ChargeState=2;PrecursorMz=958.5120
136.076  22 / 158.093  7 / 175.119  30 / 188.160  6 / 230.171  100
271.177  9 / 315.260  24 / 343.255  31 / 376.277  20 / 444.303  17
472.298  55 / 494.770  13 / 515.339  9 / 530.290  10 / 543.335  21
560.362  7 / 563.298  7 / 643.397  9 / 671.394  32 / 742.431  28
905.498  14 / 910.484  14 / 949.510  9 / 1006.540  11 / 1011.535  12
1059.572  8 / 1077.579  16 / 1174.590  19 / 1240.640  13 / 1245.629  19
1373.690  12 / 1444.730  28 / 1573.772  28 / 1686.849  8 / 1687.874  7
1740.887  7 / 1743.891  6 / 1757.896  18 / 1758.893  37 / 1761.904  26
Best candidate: (+229.16)-LEAQAYTAYLSGMLR
Estimated probability: 99%
PTMs: a TMT 6/10/11-plex tag on the N-terminus | Formula: C83[13C]4H139N20[15N]O25S | Monoisotopic mass: 1915.0076 Da | Mass error: +1.0 ppm | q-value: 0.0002 | Taxon: Homo sapiens | Precursor neutral mass: 1915.009 Da | Residues whose order the peaks leave open: S11-L14
What each peak is: 136.076 is Y immonium, 158.093 is y1-NH3, 175.119 is y1, 230.171 is cleaved tag, 271.177 is y2-NH3, 315.260 is a1, 343.255 is b1, 444.303 is a2, 472.298 is b2, 515.339 is a3, 543.335 is b3, 563.298 is y5, 643.397 is a4, 671.394 is b4, 742.431 is b5, 905.498 is b6, 910.484 is y8, 949.510 is p-H2O(2+), 1006.540 is b7, 1011.535 is y9, 1059.572 is b8-H2O, 1077.579 is b8, 1174.590 is y10, 1240.640 is b9, 1245.629 is y11, 1373.690 is y12, 1444.730 is y13, 1573.772 is y14

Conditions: The biological source of the sample is Homo sapiens. Sample conditions: material: lung tissue; clinical group: never-smoker lung adenocarcinoma without EGFR or ALK alteration; extract: tryptic peptides, high-pH reversed-phase fraction, global proteome; fraction: 16. The proteins had been digested by trypsin. MS2 spectra: HCD, acquired on Q Exactive.